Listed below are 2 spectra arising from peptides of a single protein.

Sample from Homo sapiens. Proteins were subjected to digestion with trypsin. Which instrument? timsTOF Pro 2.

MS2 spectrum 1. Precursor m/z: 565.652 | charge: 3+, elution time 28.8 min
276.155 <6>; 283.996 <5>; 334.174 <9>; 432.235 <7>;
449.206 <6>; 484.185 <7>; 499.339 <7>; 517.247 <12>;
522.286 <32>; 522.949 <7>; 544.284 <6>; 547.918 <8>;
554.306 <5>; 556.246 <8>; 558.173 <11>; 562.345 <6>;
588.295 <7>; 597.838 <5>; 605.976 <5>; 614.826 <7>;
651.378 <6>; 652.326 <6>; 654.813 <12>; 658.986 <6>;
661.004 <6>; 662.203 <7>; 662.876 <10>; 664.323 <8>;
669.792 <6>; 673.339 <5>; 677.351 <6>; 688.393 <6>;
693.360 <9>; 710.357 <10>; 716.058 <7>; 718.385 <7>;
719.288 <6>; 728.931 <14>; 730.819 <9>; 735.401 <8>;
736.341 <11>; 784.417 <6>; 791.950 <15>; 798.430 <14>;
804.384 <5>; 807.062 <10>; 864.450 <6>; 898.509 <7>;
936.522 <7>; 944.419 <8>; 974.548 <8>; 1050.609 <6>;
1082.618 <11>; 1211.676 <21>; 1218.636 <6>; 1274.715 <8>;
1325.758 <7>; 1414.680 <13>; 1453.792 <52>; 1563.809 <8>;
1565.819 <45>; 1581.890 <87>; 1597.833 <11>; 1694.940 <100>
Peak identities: 276.155 = y2+, 798.430 = y7+, 1082.618 = y9+, 1211.676 = y10+, 662.876 = y11++, 1453.792 = y12+, 1581.890 = y13+, 936.522 = y8-H2O+, 597.838 = y10-NH3++, 718.385 = y12-H2O++, 1563.809 = y13-H2O+, 1274.715 = b11-NH3+, 1694.940 = parent+, 652.326 = internal-PPTVQE
Leading candidate: IQELEKRPPTVQEK [near certain, 99%]

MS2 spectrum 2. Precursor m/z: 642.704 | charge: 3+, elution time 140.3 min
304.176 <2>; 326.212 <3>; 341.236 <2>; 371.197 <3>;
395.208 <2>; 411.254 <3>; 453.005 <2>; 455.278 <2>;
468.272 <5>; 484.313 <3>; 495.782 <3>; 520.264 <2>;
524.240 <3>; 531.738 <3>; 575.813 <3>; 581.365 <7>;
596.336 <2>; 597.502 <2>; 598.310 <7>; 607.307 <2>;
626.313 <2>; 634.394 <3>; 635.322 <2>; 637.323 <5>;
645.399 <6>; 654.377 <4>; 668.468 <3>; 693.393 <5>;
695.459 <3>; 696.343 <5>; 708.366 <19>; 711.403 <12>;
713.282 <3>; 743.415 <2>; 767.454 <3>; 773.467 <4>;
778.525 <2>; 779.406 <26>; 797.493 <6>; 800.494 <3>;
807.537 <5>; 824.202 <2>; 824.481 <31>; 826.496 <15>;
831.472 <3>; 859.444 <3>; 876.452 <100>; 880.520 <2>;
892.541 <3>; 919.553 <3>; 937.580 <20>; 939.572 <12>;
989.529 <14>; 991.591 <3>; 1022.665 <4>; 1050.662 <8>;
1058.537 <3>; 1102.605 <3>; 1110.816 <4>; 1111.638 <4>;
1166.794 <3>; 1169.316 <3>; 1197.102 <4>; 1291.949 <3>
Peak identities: 395.208 = y3+, 524.240 = y4+, 637.323 = y5+, 708.366 = y6+, 779.406 = y7+, 876.452 = y8+, 989.529 = y9+, 1102.605 = y10+, 598.310 = b6+, 711.403 = b7+, 824.481 = b8+, 937.580 = b9+, 1050.662 = b10+, 645.399 = b13++, 859.444 = y8-NH3+, 693.393 = b7-H2O+, 919.553 = b9-H2O+, 581.365 = internal-PLSGLL
Leading candidate: KDPLSGLLLLPAALEGYR [near certain, 99%]

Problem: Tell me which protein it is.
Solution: Envoplakin (EVPL, Q92817).